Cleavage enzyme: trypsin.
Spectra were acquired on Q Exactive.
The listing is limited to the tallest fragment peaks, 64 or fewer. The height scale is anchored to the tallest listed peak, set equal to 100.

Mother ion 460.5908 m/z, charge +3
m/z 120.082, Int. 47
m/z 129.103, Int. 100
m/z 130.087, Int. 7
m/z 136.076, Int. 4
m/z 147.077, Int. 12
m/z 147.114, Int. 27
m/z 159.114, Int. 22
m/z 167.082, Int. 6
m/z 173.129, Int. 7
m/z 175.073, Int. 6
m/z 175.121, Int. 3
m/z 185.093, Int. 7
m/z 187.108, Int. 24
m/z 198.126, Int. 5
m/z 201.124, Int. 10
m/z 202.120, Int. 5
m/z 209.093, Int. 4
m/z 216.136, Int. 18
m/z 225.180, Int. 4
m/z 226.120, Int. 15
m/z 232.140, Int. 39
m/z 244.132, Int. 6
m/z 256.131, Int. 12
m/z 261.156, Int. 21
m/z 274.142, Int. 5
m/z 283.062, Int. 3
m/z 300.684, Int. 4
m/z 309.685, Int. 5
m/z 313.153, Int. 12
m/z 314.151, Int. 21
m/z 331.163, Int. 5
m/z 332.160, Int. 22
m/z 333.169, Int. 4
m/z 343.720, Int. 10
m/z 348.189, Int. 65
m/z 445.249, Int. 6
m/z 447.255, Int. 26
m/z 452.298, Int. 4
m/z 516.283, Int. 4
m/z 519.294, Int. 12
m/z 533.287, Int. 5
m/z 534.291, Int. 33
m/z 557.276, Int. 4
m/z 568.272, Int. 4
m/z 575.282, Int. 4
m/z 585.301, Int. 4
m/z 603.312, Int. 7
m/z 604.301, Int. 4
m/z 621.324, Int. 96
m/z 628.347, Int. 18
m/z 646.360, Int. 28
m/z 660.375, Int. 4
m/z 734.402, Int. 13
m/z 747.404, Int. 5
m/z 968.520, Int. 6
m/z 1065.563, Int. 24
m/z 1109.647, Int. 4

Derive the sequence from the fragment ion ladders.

Precursor m/z = 460.5908, charge = 3+, neutral mass = 1378.751 Da.

y series from the C-terminal end, starting value H2O + H+ (19.018):
y1 147.114: +128.096 = K
y2 261.156: +114.042 = N
y3 348.189: +87.033 = S
y4 447.255: +99.066 = V
y5 534.291: +87.036 = S
y6 621.324: +87.033 = S
y7 734.402: +113.078 = L/I
y9 968.520: +234.118 = a gap, perhaps A + Y, or F + S, or H + P
y10 1065.563: +97.043 = P
Taking the last y ion from MH+ leaves 314.19 = an open gap

b ladder (N-terminus first), start = proton (1.007):
b2 187.108: +186.101 = a gap, perhaps S + V
b(n) 646.360: +459.252 = an open gap

Given the precursor mass, the b ion at 187.108 and the y ion at 1065.563 break bonds that are 128.09 apart: K

The steps fix [186.101]KP[234.118]LSSVSNK, where a mass stands for residues that they leave open. Read L as L or I.

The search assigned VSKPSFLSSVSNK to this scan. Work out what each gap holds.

186.101: VS, 186.100 by calculation
234.118: SF, 234.100 by calculation
The whole peptide comes to 1378.746 Da, against 1378.751 measured.

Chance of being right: 99%
Marked peaks: 120.082: imm F; 129.103: y1-H2O; 130.087: y1-NH3; 147.077: SS-CO internal; 147.114: y1; 159.114: a2; 167.082: PS-H2O internal; 173.129: LS-CO internal; 175.073: SS internal; 185.093: PS internal; 187.108: b2; 198.126: SK-H2O internal; 201.124: LS internal; 216.136: SK internal; 244.132: y2-NH3; 256.131: SSV-H2O internal; 261.156: y2; 274.142: SSV internal; 314.151: PSF-H2O internal; 331.163: y3-NH3; 332.160: PSF internal; 348.189: y3; 445.249: PSFL internal; 447.255: y4; 516.283: y5-H2O; 533.287: y10(2+); 534.291: y5; 603.312: y6-H2O; 604.301: y6-NH3; 621.324: y6; 628.347: b6-H2O; 646.360: b6; 734.402: y7; 968.520: y9; 1065.563: y10